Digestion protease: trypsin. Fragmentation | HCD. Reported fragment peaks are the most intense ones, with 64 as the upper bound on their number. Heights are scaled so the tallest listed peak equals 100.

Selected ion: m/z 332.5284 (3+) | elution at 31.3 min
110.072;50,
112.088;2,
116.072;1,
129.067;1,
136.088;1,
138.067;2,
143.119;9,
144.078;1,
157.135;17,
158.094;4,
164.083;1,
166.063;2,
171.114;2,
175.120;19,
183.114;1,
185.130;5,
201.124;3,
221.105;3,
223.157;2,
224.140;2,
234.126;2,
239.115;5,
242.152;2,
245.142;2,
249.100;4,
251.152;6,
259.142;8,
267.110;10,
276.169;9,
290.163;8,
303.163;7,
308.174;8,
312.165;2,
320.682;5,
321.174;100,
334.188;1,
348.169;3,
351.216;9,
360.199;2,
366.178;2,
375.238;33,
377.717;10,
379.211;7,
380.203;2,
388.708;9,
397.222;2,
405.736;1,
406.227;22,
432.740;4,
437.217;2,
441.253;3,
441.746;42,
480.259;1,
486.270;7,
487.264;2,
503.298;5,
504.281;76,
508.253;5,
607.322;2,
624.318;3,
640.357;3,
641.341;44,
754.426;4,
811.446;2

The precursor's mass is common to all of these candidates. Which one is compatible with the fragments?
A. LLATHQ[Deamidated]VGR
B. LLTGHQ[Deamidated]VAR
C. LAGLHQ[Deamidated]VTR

C, that is, LAGLHQ[Deamidated]VTR. Matched b and y fragment ions: 2 for A, 2 for B and 13 for C.

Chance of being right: 0.99
Identified fragments:
175.120  y1 +R
276.169  y2 +T
375.238  y3 +V
504.281  y4 +Q[Deamidated]
641.341  y5 +H
321.174  y5^2
754.426  y6 +L
377.717  y6^2
811.446  y7 +G
406.227  y7^2
441.746  y8^2 +A
185.130  b2 +LA
242.152  b3 +G
158.094  y1-NH3
259.142  y2-NH3
486.270  y4-H2O
624.318  y5-NH3
312.165  y5-H2O^2
397.222  y7-H2O^2
432.740  y8-H2O^2
224.140  b3-H2O
157.135  a2
129.067  internal AG
143.119  internal GL-CO
171.114  internal GL
183.114  internal VT-H2O
201.124  internal VT
223.157  internal LH-CO
239.115  internal HQ[Deamidated]-CO
251.152  internal LH
267.110  internal HQ[Deamidated]
308.174  internal GLH
366.178  internal HQ[Deamidated]V
379.211  internal AGLH
437.217  internal GLHQ[Deamidated]
110.072  H immonium
112.088  R-NH3 immonium